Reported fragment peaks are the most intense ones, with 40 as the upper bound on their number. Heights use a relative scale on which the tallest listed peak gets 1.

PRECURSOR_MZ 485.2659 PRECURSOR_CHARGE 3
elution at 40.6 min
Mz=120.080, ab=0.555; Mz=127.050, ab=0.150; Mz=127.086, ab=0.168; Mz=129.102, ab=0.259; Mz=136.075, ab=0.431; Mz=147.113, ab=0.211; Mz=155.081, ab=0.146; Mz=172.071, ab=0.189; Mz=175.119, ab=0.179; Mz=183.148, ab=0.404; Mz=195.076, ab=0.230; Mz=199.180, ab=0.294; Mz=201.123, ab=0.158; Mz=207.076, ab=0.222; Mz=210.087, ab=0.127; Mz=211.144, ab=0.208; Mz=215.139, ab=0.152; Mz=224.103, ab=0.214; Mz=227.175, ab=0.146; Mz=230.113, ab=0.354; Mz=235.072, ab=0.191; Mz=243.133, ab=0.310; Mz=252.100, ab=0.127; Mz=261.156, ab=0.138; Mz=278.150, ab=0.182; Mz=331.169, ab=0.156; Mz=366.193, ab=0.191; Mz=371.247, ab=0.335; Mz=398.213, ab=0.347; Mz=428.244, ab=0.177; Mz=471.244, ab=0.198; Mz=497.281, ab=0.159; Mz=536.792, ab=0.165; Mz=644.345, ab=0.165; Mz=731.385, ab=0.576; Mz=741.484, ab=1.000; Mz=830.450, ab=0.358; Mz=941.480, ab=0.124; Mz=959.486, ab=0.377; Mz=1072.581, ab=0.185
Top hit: NGPLIEVSFVHNK
ID confidence: 99%
Modified residues: none
Elemental formula: C66H104N18O19
Theoretical neutral mass: 1452.7725 Da
Mass error: +2.3 ppm
Backbone bonds with an ion: 10 of 12
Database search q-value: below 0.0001
Precursor neutral mass: 1452.776 Da
Residues whose order the peaks leave open: N1-G2, P3-L4
What each peak is: 120.080 is Imm-F, 129.102 is y1-H2O+, 147.113 is y1+, 172.071 is b2+, 252.100 is b3-NH3+, 261.156 is y2+, 366.193 is y6++, 398.213 is y3+, 428.244 is y11+++, 471.244 is y8-H2O++, 497.281 is y4+, 536.792 is y9++, 644.345 is y5+, 731.385 is y6+, 830.450 is y7+, 941.480 is y8-H2O+, 959.486 is y8+, 1072.581 is y9+

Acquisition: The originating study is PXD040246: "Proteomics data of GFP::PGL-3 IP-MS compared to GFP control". This one is from Caenorhabditis elegans. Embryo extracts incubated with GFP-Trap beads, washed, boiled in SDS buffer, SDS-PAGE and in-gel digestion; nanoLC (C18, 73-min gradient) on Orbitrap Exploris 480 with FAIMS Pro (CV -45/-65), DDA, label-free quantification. The sample: material: embryos; treatment: heat stress (26 °C); extract: GFP-Trap immunoprecipitation. Proteolytic enzyme: trypsin. Spectra were recorded on Orbitrap Exploris 480 using HCD fragmentation.